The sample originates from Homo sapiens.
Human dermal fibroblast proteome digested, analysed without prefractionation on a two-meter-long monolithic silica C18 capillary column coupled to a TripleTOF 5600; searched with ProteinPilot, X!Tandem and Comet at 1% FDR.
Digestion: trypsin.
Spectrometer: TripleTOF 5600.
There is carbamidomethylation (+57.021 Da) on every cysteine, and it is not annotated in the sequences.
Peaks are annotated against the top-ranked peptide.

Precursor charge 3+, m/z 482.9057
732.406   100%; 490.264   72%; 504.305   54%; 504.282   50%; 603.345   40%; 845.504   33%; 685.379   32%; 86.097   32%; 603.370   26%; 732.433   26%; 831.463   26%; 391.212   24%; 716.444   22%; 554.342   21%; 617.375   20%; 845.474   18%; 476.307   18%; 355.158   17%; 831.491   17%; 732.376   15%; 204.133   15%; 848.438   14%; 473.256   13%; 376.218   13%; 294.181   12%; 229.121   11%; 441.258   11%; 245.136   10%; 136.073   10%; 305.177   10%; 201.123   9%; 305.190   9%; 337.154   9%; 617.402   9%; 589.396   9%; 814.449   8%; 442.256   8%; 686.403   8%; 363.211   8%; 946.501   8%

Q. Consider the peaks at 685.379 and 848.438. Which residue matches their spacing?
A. The residue matching the gap of 163.059 is tyrosine (Y), residue mass 163.063.

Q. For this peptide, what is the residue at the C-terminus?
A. Lysine, symbol K.

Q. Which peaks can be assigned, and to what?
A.
86.097: immonium L/I
136.073: immonium Y
294.181: y2
441.258: y3
473.256: y7 2+
554.342: y4
685.379: y5
848.438: y6

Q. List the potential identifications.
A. EDGVTPYMIFFK (very high)

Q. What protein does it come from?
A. Translationally-controlled tumor protein (TPT1, P13693), residues 153 to 164.

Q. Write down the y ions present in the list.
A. y2, y3, y4, y5, y6 and y7.